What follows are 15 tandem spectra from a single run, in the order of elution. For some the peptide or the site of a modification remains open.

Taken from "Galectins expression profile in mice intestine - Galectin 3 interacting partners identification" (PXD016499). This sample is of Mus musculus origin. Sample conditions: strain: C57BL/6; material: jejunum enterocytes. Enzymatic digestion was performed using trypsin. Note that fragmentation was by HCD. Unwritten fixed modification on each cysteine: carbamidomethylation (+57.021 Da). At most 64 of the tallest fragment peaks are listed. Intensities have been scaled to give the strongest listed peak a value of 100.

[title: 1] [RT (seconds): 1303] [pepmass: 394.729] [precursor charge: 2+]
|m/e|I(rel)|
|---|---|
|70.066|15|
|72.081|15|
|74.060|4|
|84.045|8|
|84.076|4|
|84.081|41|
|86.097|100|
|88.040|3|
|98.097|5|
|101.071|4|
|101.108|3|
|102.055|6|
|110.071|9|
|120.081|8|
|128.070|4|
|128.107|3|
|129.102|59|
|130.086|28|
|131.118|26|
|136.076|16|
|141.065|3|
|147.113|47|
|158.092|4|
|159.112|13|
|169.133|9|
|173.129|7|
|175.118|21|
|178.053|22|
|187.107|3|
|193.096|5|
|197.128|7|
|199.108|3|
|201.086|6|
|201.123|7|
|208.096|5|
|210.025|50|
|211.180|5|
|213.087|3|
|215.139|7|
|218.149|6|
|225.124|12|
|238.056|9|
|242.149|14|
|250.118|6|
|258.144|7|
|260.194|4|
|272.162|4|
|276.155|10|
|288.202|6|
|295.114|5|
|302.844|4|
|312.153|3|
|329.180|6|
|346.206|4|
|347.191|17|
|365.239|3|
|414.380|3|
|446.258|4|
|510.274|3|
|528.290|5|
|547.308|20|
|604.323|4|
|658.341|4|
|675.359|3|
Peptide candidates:
#1 LQTVAEK: 0.95
Modifications: none
Molecular formula: C34H61N9O12
Theoretical neutral mass: 787.4440 Da
Bond coverage: 6 of 6
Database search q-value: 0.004
Precursor neutral mass: 787.443 Da
Annotation:
147.113,y1
276.155,y2
347.191,y3
446.258,y4
547.308,y5
675.359,y6
242.149,b2
129.102,y1-H2O
130.086,y1-NH3
258.144,y2-H2O
329.180,y3-H2O
658.341,y6-NH3
225.124,b2-NH3
72.081,immonium V
74.060,immonium T
84.045,immonium E-H2O
84.081,immonium K-NH3
86.097,immonium L/I
101.071,immonium Q
101.108,immonium K
102.055,immonium E

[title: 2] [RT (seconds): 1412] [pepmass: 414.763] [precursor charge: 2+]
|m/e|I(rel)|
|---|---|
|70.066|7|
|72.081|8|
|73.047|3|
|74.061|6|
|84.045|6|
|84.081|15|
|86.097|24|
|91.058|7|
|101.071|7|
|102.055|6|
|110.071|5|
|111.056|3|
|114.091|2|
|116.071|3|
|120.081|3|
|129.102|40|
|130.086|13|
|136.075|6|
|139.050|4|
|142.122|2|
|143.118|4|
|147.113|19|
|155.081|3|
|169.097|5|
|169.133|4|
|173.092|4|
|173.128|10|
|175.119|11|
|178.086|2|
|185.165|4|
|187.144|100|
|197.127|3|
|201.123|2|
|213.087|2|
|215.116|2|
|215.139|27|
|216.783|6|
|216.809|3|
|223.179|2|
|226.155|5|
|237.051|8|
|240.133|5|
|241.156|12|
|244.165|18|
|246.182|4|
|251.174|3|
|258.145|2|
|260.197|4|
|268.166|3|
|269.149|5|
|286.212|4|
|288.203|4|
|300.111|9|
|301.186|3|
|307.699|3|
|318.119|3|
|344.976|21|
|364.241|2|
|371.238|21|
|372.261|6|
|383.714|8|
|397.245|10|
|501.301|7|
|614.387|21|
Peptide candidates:
#1 TLLEKPK: 0.95
Modifications: none
Molecular formula: C38H69N9O11
Theoretical neutral mass: 827.5117 Da
Bond coverage: 6 of 6
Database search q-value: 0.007
Precursor neutral mass: 827.511 Da
Annotation:
147.113,y1
244.165,y2
372.261,y3
501.301,y4
614.387,y5
307.699,y5++
364.241,y6++
215.139,b2
129.102,y1-H2O
130.086,y1-NH3
226.155,y2-H2O
197.127,b2-H2O
74.061,a1
187.144,a2
240.133,EK-H2O internal
258.145,EK internal
70.066,immonium P
84.045,immonium E-H2O
84.081,immonium K-NH3
86.097,immonium L/I
102.055,immonium E

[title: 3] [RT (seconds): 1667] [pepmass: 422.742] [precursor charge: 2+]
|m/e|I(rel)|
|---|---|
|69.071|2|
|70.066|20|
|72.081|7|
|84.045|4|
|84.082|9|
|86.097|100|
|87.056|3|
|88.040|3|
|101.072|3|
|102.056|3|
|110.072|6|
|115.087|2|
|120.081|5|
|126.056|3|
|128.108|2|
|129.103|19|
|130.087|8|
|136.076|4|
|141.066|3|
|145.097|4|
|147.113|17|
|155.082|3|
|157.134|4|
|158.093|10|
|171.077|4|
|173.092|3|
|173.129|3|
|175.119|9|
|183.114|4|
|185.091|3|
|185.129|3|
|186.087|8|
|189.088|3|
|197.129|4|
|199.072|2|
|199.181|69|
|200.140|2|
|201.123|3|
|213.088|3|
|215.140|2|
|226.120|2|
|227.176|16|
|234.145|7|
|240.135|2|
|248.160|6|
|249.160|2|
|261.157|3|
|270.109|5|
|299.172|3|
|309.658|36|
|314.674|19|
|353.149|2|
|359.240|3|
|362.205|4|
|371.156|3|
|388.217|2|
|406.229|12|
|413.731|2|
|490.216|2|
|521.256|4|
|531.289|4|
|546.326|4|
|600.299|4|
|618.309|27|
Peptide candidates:
#1 ILPDGTTK: 0.80
Precursor neutral mass: 843.469 Da
Annotation:
147.113,y1
248.160,y2
406.229,y4
521.256,y5
618.309,y6
309.658,y6++
227.176,b2
129.103,y1-H2O
130.087,y1-NH3
388.217,y4-H2O
600.299,y6-H2O
199.181,a2
185.091,PD-CO internal
213.088,PD internal
270.109,PDG internal
371.156,PDGT internal
70.066,immonium P
84.082,immonium K-NH3
86.097,immonium L/I
88.040,immonium D

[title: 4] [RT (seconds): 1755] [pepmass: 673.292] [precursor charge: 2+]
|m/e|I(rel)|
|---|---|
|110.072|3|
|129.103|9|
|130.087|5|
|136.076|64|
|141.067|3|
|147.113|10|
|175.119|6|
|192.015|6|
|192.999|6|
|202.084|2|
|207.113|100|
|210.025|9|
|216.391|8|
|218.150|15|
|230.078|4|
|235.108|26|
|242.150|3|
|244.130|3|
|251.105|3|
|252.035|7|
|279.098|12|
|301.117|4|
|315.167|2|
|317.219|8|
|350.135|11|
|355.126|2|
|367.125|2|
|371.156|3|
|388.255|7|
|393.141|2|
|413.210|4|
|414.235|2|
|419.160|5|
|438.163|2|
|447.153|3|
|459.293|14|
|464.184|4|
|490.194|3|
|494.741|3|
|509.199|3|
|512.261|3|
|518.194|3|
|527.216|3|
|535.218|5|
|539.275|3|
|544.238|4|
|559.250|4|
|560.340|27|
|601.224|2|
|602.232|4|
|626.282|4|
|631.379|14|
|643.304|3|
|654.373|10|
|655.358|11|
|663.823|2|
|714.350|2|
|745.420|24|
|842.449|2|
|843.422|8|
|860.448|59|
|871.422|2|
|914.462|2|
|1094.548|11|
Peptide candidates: not identified
Precursor neutral mass: 1344.569 Da

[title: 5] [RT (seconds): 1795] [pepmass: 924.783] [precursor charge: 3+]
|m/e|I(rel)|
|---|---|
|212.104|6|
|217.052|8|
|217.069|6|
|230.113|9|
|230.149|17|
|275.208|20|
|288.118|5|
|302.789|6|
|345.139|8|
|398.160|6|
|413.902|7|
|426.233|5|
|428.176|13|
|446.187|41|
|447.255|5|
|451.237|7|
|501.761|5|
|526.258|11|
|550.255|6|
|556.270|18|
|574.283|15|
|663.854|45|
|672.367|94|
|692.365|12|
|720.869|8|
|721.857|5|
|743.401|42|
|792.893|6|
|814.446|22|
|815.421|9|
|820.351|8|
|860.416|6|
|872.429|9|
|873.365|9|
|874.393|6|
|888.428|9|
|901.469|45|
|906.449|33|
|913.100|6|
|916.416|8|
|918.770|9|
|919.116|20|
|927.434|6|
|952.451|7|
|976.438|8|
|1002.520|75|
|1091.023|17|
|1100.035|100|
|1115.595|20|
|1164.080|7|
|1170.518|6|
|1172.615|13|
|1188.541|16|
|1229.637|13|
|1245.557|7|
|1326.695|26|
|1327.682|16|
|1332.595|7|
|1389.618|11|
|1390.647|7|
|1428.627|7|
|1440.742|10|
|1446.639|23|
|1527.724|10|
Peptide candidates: unknown
Precursor neutral mass: 2771.327 Da

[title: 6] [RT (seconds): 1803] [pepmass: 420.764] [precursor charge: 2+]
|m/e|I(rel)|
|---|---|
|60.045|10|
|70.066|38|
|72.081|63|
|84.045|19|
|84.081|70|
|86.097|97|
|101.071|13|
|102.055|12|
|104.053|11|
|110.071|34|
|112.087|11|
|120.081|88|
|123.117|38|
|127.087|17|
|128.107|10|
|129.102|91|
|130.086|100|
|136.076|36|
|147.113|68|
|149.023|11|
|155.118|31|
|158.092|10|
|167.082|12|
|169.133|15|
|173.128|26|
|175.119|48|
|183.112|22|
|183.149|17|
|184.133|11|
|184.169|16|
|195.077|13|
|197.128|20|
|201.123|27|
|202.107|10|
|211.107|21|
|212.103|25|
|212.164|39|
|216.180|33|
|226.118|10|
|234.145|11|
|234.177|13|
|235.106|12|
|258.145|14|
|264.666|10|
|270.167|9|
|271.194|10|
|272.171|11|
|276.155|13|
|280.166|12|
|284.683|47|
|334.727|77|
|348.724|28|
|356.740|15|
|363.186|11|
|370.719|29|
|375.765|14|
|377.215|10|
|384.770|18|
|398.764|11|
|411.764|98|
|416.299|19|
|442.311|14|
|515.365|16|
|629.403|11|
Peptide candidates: no confident match
Precursor neutral mass: 839.513 Da

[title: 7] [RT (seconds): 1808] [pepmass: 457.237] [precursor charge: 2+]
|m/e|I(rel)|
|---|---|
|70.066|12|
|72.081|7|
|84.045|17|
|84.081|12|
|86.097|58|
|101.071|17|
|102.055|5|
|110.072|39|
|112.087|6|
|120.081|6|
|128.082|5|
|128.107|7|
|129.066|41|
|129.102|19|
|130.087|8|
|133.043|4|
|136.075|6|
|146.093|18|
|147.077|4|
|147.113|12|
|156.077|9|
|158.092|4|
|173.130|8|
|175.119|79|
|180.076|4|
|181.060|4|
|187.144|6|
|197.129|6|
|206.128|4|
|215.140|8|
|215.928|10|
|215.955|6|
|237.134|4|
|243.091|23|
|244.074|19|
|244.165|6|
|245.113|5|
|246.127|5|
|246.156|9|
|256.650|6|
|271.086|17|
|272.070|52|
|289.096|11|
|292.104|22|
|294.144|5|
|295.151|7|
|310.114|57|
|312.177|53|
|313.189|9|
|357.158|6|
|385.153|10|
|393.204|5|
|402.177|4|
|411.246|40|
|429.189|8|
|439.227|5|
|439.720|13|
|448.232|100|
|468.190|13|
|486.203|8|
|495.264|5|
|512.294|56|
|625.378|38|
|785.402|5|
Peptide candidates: unidentified
Precursor neutral mass: 912.459 Da

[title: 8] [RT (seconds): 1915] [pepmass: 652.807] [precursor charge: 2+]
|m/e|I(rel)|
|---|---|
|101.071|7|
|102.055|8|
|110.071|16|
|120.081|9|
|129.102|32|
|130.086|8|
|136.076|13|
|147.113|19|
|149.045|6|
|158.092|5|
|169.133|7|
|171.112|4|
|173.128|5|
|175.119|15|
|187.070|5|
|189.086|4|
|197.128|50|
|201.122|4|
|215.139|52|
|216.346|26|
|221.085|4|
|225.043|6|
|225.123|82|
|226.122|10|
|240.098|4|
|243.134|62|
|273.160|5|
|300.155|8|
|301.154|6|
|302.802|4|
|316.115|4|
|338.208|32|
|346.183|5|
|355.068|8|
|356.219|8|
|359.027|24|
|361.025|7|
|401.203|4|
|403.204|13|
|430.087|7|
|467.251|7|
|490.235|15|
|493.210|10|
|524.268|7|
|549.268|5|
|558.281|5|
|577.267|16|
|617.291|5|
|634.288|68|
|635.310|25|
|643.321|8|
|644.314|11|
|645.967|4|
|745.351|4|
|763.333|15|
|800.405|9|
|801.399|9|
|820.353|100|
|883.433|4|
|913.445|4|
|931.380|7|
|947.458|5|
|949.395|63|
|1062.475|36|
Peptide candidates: unknown
Precursor neutral mass: 1303.599 Da

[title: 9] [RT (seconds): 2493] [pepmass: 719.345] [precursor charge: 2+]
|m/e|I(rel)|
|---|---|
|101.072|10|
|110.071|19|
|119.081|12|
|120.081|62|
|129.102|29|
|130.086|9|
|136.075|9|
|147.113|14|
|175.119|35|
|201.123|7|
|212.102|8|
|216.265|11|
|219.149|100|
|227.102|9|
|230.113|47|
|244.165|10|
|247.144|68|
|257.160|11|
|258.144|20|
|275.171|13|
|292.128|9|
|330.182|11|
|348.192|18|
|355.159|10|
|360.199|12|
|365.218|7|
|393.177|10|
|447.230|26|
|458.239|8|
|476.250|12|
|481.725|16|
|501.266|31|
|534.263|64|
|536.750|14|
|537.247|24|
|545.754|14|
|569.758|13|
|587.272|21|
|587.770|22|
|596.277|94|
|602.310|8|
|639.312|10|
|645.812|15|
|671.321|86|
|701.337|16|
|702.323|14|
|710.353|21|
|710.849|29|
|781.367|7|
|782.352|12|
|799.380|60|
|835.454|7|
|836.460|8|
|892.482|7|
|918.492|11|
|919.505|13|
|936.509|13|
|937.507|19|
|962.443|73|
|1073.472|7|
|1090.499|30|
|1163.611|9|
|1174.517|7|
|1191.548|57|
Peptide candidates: no peptide assigned
Precursor neutral mass: 1436.675 Da

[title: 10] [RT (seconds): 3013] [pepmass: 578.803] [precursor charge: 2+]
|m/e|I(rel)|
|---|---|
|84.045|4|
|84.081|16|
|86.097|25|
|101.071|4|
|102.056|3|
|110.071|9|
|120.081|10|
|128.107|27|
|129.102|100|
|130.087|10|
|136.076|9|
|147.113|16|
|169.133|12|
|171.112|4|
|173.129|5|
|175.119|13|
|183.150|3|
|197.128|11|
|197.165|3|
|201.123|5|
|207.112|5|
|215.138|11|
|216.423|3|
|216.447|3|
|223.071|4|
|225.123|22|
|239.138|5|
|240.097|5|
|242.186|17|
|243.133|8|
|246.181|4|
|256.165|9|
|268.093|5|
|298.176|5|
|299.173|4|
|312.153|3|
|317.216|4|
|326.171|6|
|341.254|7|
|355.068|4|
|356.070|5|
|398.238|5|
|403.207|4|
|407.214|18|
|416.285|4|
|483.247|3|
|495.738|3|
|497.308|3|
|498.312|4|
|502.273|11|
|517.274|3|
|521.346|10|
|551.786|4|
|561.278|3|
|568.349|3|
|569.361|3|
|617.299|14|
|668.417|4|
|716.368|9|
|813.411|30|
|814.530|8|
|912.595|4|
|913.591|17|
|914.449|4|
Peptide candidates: not identified
Precursor neutral mass: 1155.591 Da

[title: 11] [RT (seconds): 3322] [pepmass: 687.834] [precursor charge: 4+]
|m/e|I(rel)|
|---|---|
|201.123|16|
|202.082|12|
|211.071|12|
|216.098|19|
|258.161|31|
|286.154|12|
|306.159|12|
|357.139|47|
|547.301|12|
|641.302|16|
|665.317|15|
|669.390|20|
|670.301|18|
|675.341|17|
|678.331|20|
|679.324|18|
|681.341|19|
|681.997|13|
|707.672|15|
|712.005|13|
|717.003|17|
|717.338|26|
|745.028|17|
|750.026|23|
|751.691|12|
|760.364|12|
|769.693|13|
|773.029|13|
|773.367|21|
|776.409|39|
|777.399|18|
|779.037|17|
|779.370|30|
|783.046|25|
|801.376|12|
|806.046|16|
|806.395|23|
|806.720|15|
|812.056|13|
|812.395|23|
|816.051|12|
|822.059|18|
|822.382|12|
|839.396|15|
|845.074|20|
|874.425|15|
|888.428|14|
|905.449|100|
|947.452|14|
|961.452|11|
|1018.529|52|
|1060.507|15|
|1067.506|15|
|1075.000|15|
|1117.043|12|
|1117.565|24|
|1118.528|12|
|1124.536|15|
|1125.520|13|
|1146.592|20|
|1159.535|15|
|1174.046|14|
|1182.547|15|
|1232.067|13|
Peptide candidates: no reliable match
Precursor neutral mass: 2747.307 Da

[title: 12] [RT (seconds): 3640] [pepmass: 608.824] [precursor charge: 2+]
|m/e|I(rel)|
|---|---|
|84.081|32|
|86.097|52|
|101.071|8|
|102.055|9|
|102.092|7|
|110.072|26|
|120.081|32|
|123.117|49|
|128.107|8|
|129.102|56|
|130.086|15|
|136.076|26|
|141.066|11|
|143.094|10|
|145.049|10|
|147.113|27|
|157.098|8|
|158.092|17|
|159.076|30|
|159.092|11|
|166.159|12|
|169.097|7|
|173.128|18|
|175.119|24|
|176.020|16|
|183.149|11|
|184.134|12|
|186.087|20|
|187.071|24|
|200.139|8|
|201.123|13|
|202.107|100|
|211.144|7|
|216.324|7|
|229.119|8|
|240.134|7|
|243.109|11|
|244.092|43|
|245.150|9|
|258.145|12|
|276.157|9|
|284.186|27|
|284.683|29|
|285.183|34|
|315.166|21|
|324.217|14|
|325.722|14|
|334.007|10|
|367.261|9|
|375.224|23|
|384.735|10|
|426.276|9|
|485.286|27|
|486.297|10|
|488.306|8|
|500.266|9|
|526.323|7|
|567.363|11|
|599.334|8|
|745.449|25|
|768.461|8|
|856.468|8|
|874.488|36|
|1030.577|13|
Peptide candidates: no reliable match
Precursor neutral mass: 1215.633 Da

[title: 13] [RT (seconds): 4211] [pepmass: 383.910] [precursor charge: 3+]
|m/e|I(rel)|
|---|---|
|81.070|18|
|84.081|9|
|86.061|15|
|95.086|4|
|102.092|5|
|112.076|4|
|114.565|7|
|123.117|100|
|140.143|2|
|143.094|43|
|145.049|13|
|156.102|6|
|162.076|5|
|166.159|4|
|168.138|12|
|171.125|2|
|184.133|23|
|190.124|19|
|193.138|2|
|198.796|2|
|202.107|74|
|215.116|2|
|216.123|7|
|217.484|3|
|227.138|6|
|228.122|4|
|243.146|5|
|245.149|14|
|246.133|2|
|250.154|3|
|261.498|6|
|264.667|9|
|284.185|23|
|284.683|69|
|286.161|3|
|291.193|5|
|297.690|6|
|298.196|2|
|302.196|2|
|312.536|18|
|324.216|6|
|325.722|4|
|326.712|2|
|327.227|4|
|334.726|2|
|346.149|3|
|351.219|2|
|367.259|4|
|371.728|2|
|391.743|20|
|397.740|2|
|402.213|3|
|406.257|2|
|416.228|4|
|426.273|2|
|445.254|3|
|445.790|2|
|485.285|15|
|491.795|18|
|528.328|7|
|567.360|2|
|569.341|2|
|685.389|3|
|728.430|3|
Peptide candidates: no confident match
Precursor neutral mass: 1148.708 Da

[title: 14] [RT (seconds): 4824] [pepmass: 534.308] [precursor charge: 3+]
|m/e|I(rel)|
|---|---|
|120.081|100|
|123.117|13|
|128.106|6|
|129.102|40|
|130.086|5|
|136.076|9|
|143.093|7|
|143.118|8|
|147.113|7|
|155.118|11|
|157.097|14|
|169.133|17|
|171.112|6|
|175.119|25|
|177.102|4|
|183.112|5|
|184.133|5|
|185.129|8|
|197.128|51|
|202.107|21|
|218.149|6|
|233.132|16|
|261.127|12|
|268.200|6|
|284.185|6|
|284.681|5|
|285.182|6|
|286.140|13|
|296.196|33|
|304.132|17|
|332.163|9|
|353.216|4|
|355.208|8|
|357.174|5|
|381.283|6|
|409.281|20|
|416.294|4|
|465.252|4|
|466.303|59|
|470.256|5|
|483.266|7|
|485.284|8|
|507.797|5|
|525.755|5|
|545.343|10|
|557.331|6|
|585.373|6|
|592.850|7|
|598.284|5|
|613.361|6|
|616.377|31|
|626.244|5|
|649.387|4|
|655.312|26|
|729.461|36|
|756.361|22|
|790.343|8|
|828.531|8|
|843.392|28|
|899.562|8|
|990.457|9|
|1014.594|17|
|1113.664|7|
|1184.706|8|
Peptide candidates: unassigned
Precursor neutral mass: 1599.902 Da

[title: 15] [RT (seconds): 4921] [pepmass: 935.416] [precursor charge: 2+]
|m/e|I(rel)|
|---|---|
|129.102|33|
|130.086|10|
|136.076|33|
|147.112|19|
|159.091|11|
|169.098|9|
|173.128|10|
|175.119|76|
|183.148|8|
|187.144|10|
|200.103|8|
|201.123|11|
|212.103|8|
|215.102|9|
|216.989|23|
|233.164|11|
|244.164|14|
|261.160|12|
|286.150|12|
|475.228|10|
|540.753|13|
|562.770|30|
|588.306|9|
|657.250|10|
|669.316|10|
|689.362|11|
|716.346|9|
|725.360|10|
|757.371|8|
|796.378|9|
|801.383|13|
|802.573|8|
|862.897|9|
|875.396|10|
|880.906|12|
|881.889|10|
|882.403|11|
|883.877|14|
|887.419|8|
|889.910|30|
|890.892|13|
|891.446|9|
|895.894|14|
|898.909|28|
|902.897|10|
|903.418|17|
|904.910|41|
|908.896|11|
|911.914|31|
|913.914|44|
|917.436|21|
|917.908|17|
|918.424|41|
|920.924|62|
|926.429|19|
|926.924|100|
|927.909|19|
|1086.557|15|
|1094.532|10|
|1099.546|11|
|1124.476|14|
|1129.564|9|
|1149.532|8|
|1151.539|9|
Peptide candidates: unknown
Precursor neutral mass: 1868.817 Da